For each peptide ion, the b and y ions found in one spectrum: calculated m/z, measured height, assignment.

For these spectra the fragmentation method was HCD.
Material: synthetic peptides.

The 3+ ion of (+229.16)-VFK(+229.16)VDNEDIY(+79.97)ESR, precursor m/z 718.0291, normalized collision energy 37
'175.119' '3601' <y1>; '262.151' '8198' <y2>; '329.239' '4099' <b1>; '391.194' '500' <y3>;
'417.286' '2200' <b3^2>; '466.820' '1400' <b4^2>; '476.307' '1200' <b2>; '524.334' '10000' <b5^2>;
'581.355' '1300' <b6^2>; '634.223' '800' <y4>; '645.877' '1500' <b7^2>; '703.390' '9902' <b8^2>;
'747.307' '4500' <y5>; '759.932' '1801' <b9^2>; '862.334' '1000' <y6>; '881.447' '800' <b10^2>;
'912.424' '800' <y12^2>; '945.968' '700' <b11^2>; '989.484' '1600' <b12^2>; '1105.420' '2100' <y8>;
'1220.447' '600' <y9>; '1319.515' '300' <y10>

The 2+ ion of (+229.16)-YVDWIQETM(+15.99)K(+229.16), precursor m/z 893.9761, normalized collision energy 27
'376.276' '1300' <y1>; '393.234' '2700' <b1>; '492.302' '2200' <b2>; '523.311' '700' <y2>;
'607.329' '10000' <b3>; '624.359' '1100' <y3>; '753.401' '900' <y4>; '793.408' '2300' <b4>;
'881.460' '2100' <y5>; '906.492' '2800' <b5>; '994.544' '1000' <y6>; '1034.551' '1400' <b6>;
'1163.593' '1400' <b7>; '1180.623' '4099' <y7>; '1264.641' '700' <b8>; '1295.650' '1500' <y8>;
'1394.719' '900' <y9>; '1411.677' '100' <b9>

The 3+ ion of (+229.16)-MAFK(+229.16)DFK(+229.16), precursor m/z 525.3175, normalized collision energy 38
'361.211' '3999' <b1>; '376.276' '2500' <y1>; '432.248' '2300' <b2>; '468.791' '1000' <b4^2>;
'498.318' '900' <y4^2>; '523.344' '10000' <y2>; '526.304' '9702' <b5^2>; '571.852' '2100' <y5^2>;
'579.316' '1200' <b3>; '599.838' '600' <b6^2>; '607.371' '4800' <y6^2>; '638.371' '2100' <y3>;
'995.629' '100' <y4>; '1051.601' '300' <b5>

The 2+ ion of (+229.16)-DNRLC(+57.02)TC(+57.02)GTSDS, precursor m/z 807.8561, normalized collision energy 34
'106.050' '100' <y1>; '221.077' '400' <y2>; '308.109' '300' <y3>; '345.197' '2900' <b1>;
'409.157' '100' <y4>; '459.240' '100' <b2>; '466.178' '100' <y5>; '495.255' '300' <b6^2>;
'575.271' '800' <b7^2>; '603.781' '900' <b8^2>; '615.341' '300' <b3>; '626.209' '100' <y6>;
'654.305' '1200' <b9^2>; '697.821' '1100' <b10^2>; '727.256' '100' <y7>; '728.425' '200' <b4>;
'755.335' '10000' <b11^2>; '888.456' '100' <b5>; '989.504' '100' <b6>; '1156.472' '100' <y10>;
'1206.556' '200' <b8>; '1270.515' '1400' <y11>

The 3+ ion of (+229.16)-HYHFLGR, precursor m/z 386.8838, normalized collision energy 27
'175.119' '1000' <y1>; '184.118' '400' <b1^2>; '232.140' '1200' <y2>; '265.650' '100' <b2^2>;
'315.180' '3999' <y5^2>; '334.179' '3899' <b3^2>; '345.224' '4500' <y3>; '367.229' '4900' <b1>;
'396.711' '500' <y6^2>; '407.714' '900' <b4^2>; '464.256' '200' <b5^2>; '492.293' '10000' <y4>;
'530.292' '4700' <b2>; '629.352' '1000' <y5>; '667.351' '900' <b3>; '792.415' '300' <y6>

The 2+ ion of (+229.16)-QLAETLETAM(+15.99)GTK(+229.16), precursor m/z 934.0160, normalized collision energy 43
'358.229' '10000' <b1>; '376.276' '4600' <y1>; '471.313' '5098' <b2>; '477.323' '1100' <y2>;
'534.345' '2700' <y3>; '542.350' '3601' <b3>; '671.393' '3601' <b4>; '772.440' '2800' <b5>;
'885.524' '1100' <b6>; '1014.567' '900' <b7>; '1115.615' '400' <b8>; '1186.652' '100' <b9>

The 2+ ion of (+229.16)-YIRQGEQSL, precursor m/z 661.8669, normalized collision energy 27
'132.102' '800' <y1>; '219.134' '3401' <y2>; '347.193' '1300' <y3>; '393.234' '3000' <b1>;
'488.774' '10000' <b6^2>; '506.318' '1500' <b2>; '552.804' '7598' <b7^2>; '596.320' '9102' <b8^2>;
'817.416' '1200' <y7>; '930.500' '2200' <y8>

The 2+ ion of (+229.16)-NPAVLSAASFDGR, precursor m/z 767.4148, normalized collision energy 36
'175.119' '1000' <y1>; '232.140' '10000' <y2>; '344.213' '9302' <b1>; '347.167' '300' <y3>;
'441.266' '800' <b2>; '494.236' '300' <y4>; '512.303' '2900' <b3>; '581.268' '500' <y5>;
'611.371' '3301' <b4>; '652.305' '500' <y6>; '723.342' '600' <y7>; '724.456' '1801' <b5>;
'810.374' '1700' <y8>; '811.488' '1000' <b6>; '882.525' '700' <b7>; '923.458' '2200' <y9>;
'953.562' '700' <b8>; '1022.527' '1500' <y10>; '1040.594' '400' <b9>; '1093.564' '700' <y11>;
'1190.616' '7700' <y12>; '1302.689' '1200' <b11>

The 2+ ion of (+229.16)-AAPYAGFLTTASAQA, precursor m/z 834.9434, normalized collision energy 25
'218.114' '8536' <y2>; '289.151' '3332' <y3>; '760.419' '5415' <b6>; '907.488' '8121' <b7>;
'1020.572' '10000' <b8>; '1121.619' '6664' <b9>; '1222.667' '3542' <b10>; '1380.736' '5000' <b12>;
'1451.773' '3542' <b13>

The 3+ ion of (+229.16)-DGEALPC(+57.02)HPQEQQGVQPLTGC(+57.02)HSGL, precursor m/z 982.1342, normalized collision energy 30
'345.197' '1500' <b1>; '413.214' '3501' <y4>; '531.261' '1500' <b3>; '555.266' '2000' <b8^2>;
'573.245' '800' <y5>; '602.298' '3401' <b4>; '603.792' '300' <b9^2>; '630.266' '2300' <y6>;
'667.822' '2500' <b10^2>; '715.382' '10000' <b5>; '731.314' '2400' <y7>; '732.343' '3799' <b11^2>;
'741.362' '300' <y14^2>; '796.372' '2800' <b12^2>; '812.435' '300' <b6>; '844.398' '500' <y8>;
'860.402' '2800' <b13^2>; '888.912' '3899' <b14^2>; '918.439' '2100' <y17^2>; '938.446' '6001' <b15^2>;
'941.451' '7202' <y9>; '972.466' '4199' <b7>; '986.968' '200' <y18^2>; '1002.476' '9102' <b16^2>;
'1051.002' '300' <b17^2>; '1069.510' '500' <y10>; '1107.544' '900' <b18^2>; '1109.525' '5000' <b8>;
'1115.510' '500' <y20^2>; '1158.068' '300' <b19^2>; '1168.578' '300' <y11>; '1207.571' '400' <y22^2>;
'1225.599' '1300' <y12>; '1266.594' '400' <b21^2>; '1353.658' '200' <y13>; '1463.679' '400' <b11>;
'1481.717' '200' <y14>; '1610.759' '300' <y15>; '1835.870' '500' <y17>